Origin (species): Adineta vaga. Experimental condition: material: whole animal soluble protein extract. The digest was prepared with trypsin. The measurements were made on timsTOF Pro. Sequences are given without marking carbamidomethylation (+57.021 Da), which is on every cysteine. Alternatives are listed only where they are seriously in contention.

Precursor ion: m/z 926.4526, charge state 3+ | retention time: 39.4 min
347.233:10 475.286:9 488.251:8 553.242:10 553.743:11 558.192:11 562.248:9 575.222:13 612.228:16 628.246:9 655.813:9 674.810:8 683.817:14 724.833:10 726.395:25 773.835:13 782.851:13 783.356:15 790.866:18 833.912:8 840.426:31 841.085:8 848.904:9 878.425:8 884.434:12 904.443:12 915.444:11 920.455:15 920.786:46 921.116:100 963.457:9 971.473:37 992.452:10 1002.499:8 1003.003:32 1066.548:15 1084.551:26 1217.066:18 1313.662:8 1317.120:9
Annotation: 347.233 (y3+) | 475.286 (y4+) | 726.395 (y6+) | 840.426 (y7+) | 971.473 (y8+) | 1084.551 (y9+) | 1002.499 (y18++) | 1066.548 (y19++) | 575.222 (b5+) | 562.248 (b10++) | 683.817 (b13++) | 790.866 (b15++) | 558.192 (b5-NH3+) | 628.246 (b6-H2O+) | 553.242 (b10-H2O++) | 553.743 (b10-NH3++) | 674.810 (b13-H2O++) | 724.833 (b14-NH3++) | 920.455 (precursor-H2O+++) | 920.786 (precursor-NH3+++) | 921.116 (precursor-NH3+++ isotope)
Best candidate: QMNNSAKPHDVSGVDLLMNNHQSLK
Estimated confidence: confident, 99%
Theoretical neutral mass: 2776.3385 Da; Matched intensity: 66%; Order not shown by the fragments: Q1-S5, P8-D10, V11-G13, V14-D15, N20-H21, S23-K25